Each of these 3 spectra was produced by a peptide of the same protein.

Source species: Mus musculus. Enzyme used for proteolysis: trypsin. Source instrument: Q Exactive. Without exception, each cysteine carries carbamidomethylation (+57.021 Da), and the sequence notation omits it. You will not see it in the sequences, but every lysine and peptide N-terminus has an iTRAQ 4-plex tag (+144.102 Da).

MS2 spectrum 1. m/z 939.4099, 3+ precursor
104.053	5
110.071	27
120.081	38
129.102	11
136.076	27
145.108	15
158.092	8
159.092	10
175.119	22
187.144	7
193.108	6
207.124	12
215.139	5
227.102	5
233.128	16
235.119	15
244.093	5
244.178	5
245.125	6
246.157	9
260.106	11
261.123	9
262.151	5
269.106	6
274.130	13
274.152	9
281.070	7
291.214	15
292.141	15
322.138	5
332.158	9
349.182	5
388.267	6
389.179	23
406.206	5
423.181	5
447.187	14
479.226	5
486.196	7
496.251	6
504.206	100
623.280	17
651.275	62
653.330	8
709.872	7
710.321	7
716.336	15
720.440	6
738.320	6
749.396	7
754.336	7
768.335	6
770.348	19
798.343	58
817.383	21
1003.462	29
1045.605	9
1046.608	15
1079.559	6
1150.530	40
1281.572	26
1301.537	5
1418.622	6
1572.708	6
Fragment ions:
m/z 175.119: y_1
m/z 262.151: y_2
m/z 349.182: y_3
m/z 496.251: y_4
m/z 716.336: y_6
m/z 817.383: y_7
m/z 1003.462: y_8
m/z 1150.530: y_9
m/z 1281.572: y_10
m/z 1418.622: y_11
m/z 1572.708: y_13
m/z 274.152: b_1
m/z 389.179: b_2
m/z 504.206: b_3
m/z 651.275: b_4
m/z 798.343: b_5
m/z 1301.537: b_10
m/z 768.335: b_12^2
m/z 158.092: y_1-17
m/z 245.125: y_2-17
m/z 332.158: y_3-17
m/z 479.226: y_4-17
m/z 486.196: b_3-18
m/z 246.157: a_1
m/z 623.280: a_4
m/z 770.348: a_5
m/z 207.124: internal PH-28
m/z 233.128: internal PY-28
m/z 235.119: internal PH
m/z 244.093: internal ADG
m/z 261.123: internal PY
m/z 269.106: internal HM
m/z 292.141: internal GPH
m/z 322.138: internal TGY
m/z 423.181: internal GPHM
m/z 447.187: internal PYAD
m/z 104.053: immonium M
m/z 110.071: immonium H
m/z 120.081: immonium F
m/z 136.076: immonium Y
m/z 159.092: immonium W
m/z 145.108: whole tag
Match: EDDFFPYADGPHMFWTGYFSSR, secure

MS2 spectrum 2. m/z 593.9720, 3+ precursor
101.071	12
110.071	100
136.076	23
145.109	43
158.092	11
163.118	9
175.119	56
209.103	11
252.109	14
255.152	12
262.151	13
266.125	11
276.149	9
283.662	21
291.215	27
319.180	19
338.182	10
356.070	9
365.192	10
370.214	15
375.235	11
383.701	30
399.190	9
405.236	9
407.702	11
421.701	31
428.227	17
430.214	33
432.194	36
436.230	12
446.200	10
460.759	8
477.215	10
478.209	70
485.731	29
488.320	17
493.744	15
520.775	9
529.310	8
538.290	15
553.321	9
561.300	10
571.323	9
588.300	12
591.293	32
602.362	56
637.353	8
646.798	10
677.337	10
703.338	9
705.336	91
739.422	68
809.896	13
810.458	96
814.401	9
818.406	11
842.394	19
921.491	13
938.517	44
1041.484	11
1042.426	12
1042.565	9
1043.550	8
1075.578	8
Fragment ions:
m/z 175.119: y_1
m/z 262.151: y_2
m/z 375.235: y_3
m/z 488.320: y_4
m/z 602.362: y_5
m/z 739.422: y_6
m/z 370.214: y_6^2
m/z 810.458: y_7
m/z 938.517: y_8
m/z 1075.578: y_9
m/z 538.290: y_9^2
m/z 276.149: b_1
m/z 478.209: b_3
m/z 591.293: b_4
m/z 705.336: b_5
m/z 842.394: b_6
m/z 421.701: b_6^2
m/z 485.731: b_7^2
m/z 1041.484: b_8
m/z 646.798: b_10^2
m/z 703.338: b_11^2
m/z 158.092: y_1-17
m/z 921.491: y_8-17
m/z 460.759: y_8-18^2
m/z 477.215: b_7-17^2
m/z 677.337: a_5
m/z 814.401: a_6
m/z 588.300: prec-17^3
m/z 209.103: internal AH
m/z 252.109: internal NH
m/z 266.125: internal HQ
m/z 365.192: internal LNH
m/z 436.230: internal AHNL
m/z 101.071: immonium Q
m/z 110.071: immonium H
m/z 145.109: whole tag
Match: MSDLNHQAHNLLSR, secure

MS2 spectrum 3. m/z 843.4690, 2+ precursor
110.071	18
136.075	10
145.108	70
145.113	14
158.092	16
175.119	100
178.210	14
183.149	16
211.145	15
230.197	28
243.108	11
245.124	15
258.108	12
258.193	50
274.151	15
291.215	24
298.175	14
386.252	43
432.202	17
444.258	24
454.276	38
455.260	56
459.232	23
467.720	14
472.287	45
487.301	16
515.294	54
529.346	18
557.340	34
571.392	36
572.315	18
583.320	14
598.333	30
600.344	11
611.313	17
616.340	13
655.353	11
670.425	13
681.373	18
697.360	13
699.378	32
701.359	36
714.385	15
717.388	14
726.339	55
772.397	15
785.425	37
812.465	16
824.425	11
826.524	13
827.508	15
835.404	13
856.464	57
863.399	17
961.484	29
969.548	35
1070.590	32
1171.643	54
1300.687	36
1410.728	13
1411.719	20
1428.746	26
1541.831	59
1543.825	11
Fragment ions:
m/z 175.119: y_1
m/z 472.287: y_4
m/z 600.344: y_5
m/z 714.385: y_6
m/z 785.425: y_7
m/z 856.464: y_8
m/z 969.548: y_9
m/z 1070.590: y_10
m/z 1171.643: y_11
m/z 1300.687: y_12
m/z 1428.746: y_13
m/z 258.193: b_1
m/z 386.252: b_2
m/z 515.294: b_3
m/z 616.340: b_4
m/z 717.388: b_5
m/z 158.092: y_1-17
m/z 245.124: y_2-17
m/z 454.276: y_4-18
m/z 455.260: y_4-17
m/z 583.320: y_5-17
m/z 697.360: y_6-17
m/z 1410.728: y_13-18
m/z 1411.719: y_13-17
m/z 598.333: b_4-18
m/z 699.378: b_5-18
m/z 812.465: b_6-18
m/z 230.197: a_1
m/z 487.301: a_3
m/z 183.149: internal PL-28
m/z 211.145: internal PL
m/z 243.108: internal NQ
m/z 258.108: internal QE
m/z 298.175: internal PLS
m/z 145.108: whole tag
Match: LQETTLAANQPLSR, secure

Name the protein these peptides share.
Lysosomal alpha-mannosidase (Man2b1, O09159).

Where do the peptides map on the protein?
EDDFFPYADGPHMFWTGYFSSR (374-395), MSDLNHQAHNLLSR (583-596), LQETTLAANQPLSR (952-965).

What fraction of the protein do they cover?
Out of 1013 residues, 50; that is 5%.